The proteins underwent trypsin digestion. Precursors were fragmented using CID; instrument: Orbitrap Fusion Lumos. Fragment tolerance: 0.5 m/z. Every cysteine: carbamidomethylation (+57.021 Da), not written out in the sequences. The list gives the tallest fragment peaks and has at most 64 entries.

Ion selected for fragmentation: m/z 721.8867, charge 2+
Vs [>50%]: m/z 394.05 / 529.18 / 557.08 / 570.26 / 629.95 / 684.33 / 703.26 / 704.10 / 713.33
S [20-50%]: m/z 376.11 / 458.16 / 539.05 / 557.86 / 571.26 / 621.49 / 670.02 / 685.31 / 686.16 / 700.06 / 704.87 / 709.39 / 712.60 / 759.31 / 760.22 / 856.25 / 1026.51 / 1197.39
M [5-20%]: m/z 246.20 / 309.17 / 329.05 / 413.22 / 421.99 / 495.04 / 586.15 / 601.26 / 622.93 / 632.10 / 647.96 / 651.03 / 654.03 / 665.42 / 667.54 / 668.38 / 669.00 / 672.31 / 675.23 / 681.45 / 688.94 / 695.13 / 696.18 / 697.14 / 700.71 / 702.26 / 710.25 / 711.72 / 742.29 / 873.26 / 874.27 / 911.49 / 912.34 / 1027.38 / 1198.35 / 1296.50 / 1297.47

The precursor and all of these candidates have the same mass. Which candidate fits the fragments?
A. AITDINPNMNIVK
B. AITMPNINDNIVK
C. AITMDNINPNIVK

C - AITMDNINPNIVK. Matched b and y ion counts: 5 for A, 7 for B and 11 for C.

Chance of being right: 99%
Annotated peaks:
y(2)	246.20
y(5)	570.26
y(5) iso1	571.26
y(11)²⁺	629.95
y(6)	684.33
y(6) iso1	685.31
prec-H2O²⁺	712.60
b(7)-NH3	742.29
b(7)	759.31
b(8)-NH3	856.25
b(8)	873.26
y(8)	911.49
y(8) iso1	912.34
y(9)	1026.51
y(9) iso1	1027.38
b(11)	1197.39
b(11) iso1	1198.35
b(12)	1296.50
b(12) iso1	1297.47